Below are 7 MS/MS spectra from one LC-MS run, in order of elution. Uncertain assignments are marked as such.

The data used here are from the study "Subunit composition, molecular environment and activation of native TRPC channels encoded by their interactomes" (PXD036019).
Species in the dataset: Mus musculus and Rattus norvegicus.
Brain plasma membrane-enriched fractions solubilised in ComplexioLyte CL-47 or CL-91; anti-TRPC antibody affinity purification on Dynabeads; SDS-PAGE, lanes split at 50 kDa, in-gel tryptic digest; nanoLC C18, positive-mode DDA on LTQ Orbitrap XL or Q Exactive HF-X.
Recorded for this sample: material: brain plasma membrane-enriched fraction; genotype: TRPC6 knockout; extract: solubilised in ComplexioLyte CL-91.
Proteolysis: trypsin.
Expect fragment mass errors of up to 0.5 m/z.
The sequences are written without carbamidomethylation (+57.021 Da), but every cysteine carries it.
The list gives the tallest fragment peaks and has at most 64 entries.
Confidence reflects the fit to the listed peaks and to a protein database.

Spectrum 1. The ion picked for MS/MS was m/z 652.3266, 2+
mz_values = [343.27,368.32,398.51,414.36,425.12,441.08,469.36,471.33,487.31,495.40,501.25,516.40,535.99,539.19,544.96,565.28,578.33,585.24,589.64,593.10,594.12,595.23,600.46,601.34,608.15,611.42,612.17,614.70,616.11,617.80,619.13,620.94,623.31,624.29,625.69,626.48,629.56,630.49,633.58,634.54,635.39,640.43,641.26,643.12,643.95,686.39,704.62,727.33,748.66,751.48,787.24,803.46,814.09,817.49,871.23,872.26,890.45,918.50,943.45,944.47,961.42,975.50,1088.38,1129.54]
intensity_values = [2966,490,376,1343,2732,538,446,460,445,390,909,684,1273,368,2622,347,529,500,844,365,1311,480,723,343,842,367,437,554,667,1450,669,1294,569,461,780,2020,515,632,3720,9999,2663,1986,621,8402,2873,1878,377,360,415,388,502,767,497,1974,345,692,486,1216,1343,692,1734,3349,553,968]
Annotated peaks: 643.12 [precursor-H2O++], 975.50 [y10], 343.27 [y3], 544.96 [y11++], 817.49 [y8], 686.39 [y7], 961.42 [b10], 414.36 [y4], 943.45 [b10-H2O], 535.99 [y11-H2O++], 918.50 [y9], 1129.54 [b12], 501.25 [y5], 803.46 [b8], 368.32 [b4-H2O], 890.45 [b9], 469.36 [b5-H2O], 487.31 [b5], 611.42 [y6-H2O]
Suggested sequence: NTLGTMGQSAPAR [confident, 99%]

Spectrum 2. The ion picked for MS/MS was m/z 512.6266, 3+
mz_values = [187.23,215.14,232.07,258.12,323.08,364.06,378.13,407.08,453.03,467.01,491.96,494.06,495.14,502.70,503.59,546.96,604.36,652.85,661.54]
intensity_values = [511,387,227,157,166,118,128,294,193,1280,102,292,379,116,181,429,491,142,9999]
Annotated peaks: 661.54 [y11++], 187.23 [a2], 604.36 [y10++], 546.96 [y9++], 215.14 [b2]
Suggested sequence: TINS(+27.99)PLRPNQVIR [possible, 40%]; or another sequence or form [possible, 60%]

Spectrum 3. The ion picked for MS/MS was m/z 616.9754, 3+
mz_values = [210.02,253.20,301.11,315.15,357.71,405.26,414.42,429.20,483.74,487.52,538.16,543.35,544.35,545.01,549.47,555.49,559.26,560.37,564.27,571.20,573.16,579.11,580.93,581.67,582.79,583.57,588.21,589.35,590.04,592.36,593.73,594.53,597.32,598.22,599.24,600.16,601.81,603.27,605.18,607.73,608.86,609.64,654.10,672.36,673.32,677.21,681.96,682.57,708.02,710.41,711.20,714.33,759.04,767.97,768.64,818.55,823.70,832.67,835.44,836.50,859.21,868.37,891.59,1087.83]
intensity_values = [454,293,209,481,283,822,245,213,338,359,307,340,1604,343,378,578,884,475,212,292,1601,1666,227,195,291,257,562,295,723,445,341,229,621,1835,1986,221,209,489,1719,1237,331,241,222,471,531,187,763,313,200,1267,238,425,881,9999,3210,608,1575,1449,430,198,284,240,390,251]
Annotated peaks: 767.97 [y14++], 598.22 [b7-NH3 or y17+++], 579.11 [y16+++], 544.35 [y10++], 573.16 [y16-H2O+++], 823.70 [b16++ or y15-H2O++], 832.67 [y15++], 710.41 [y13++], 559.26 [b11-H2O++], 759.04 [y14-H2O++], 681.96 [y12++], 315.15 [b4], 714.33 [y7], 429.20 [y4], 301.11 [y3]
Suggested sequence: GGAEN(+0.98)GQFPYLGEVKPGK [confident, 98%]

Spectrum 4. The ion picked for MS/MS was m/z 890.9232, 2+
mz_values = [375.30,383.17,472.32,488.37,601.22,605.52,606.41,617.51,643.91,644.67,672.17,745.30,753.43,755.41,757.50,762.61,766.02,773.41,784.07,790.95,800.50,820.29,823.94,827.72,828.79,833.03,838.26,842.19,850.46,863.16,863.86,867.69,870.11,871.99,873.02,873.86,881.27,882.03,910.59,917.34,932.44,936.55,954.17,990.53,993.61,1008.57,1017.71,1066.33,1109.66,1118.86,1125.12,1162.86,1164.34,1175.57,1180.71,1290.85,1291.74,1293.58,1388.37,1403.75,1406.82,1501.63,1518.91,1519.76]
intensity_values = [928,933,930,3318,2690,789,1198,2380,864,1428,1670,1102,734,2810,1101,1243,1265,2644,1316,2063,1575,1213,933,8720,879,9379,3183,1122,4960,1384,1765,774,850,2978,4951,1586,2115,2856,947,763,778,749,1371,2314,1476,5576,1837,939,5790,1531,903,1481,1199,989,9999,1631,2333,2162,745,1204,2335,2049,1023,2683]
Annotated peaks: 1180.71 [y10], 827.72 [y7], 1109.66 [y9], 1008.57 [y8], 488.37 [y4], 882.03 [precursor-H2O++], 755.41 [b8-H2O or y13++], 601.22 [b6], 1519.76 [b14], 773.41 [b8], 617.51 [y5], 1406.82 [b13], 1291.74 [y11-H2O], 990.53 [y8-H2O], 1293.58 [b12], 790.95 [y14++], 606.41 [y11-H3PO4++], 842.19 [precursor-H3PO4++], 910.59 [y8-H3PO4], 383.17 [b4-H2O], 472.32 [b5], 375.30 [y3], 828.79 [y7 isotope], 936.55 [b9-H2O]
Suggested sequence: AEAEAEATT(+79.97)PIELISR [confident, 99%]

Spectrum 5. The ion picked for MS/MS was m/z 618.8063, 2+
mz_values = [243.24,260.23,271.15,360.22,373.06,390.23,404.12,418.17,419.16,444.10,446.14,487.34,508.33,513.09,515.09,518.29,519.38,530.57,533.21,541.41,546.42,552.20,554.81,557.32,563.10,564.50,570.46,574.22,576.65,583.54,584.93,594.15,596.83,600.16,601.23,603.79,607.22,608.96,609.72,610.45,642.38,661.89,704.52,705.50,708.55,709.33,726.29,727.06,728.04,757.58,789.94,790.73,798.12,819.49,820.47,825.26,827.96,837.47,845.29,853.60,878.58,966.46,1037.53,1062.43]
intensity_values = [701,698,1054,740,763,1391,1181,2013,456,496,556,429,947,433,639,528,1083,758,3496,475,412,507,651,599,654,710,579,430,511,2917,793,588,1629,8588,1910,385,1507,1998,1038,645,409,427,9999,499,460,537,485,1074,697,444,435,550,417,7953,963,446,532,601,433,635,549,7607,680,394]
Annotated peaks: 704.52 [y6], 819.49 [y7], 966.46 [y8], 533.21 [b6], 583.54 [y11++], 418.17 [b5], 607.22 [y5], 390.23 [a5], 519.38 [y9++], 271.15 [b4], 820.47 [y7 isotope], 508.33 [y4], 243.24 [a4], 1037.53 [y9], 705.50 [y6 isotope], 419.16 [b5 isotope], 1062.43 [b11]
Suggested sequence: AGAAFDPVS(+27.99)FAR [likely, 80%]; or another sequence or form [unlikely, 20%]

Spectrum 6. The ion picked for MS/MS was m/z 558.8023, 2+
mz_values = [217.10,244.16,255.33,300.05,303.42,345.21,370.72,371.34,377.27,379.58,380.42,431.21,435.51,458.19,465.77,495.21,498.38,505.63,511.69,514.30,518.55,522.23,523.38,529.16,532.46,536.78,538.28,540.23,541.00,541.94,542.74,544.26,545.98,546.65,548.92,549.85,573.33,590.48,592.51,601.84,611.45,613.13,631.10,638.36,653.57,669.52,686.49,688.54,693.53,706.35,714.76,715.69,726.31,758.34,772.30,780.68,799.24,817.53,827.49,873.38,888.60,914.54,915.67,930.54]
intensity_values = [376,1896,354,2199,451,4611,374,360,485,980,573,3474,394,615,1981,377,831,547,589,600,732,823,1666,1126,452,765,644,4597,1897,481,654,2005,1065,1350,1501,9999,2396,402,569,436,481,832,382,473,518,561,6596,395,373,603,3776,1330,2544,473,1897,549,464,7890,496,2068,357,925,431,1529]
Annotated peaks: 549.85 [precursor-H2O++], 817.53 [y7], 686.49 [y6], 345.21 [y3], 431.21 [b4], 573.33 [y5], 300.05 [b3], 873.38 [b8], 544.26 [b5], 465.77 [y8++], 772.30 [b7], 244.16 [y2], 930.54 [y8], 458.19 [y4]
Suggested sequence: DALMIS(+27.99)LTPK [probable, 85%]; or another sequence or form [unlikely, 15%]

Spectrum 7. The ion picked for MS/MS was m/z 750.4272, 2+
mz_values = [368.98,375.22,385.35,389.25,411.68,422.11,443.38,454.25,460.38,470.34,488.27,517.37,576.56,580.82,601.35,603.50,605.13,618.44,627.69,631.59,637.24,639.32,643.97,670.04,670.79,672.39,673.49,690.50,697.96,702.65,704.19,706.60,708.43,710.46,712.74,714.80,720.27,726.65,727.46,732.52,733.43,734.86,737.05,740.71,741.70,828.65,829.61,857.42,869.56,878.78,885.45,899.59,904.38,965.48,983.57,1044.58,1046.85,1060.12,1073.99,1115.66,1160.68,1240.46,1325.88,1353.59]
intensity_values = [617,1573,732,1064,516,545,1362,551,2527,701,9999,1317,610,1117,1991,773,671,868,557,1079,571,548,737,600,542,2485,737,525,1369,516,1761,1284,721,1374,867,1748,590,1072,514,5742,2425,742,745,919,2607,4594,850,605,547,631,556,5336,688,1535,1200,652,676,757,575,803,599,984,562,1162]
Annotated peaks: 899.59 [y8], 828.65 [y7], 741.70 [precursor-H2O++], 672.39 [b6], 601.35 [b5], 965.48 [b9-H2O], 517.37 [y4], 983.57 [b9], 1353.59 [b12], 580.82 [y10++], 389.25 [y3], 1240.46 [b11], 829.61 [y7 isotope], 673.49 [b6 isotope], 1160.68 [y10], 454.25 [b4]
Suggested sequence: (+27.99)-VIVNFAPTIQEIK [probable, 85%]; or another sequence or form [unlikely, 15%]